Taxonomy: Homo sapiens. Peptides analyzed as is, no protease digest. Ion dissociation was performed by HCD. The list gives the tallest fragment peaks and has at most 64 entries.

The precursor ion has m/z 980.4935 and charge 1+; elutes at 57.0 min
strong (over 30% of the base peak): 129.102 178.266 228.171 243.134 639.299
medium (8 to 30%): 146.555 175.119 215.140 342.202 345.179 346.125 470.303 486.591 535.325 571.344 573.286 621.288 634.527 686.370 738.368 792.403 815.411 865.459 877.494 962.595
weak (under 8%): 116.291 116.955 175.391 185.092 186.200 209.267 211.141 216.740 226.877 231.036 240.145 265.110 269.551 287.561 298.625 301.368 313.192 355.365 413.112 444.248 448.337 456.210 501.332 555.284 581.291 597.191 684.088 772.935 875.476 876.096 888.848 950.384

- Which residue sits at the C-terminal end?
  Phenylalanine (F).

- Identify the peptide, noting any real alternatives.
  IEVKTDEF, probability 0.99

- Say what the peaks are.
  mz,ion
215.140,a2
243.134,b2
342.202,b3
345.179,int(KTD)
346.125,int(TDE)
444.248,int(VKTD)
470.303,b4
571.344,b5
621.288,y5-H2O
639.299,y5
686.370,b6
738.368,y6
815.411,b7

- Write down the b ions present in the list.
  b2, b3, b4, b5, b6 and b7.

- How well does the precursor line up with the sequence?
  m/z calculated: 980.4935. Resulting error: 0.0 ppm.

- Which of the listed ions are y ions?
  y5 and y6.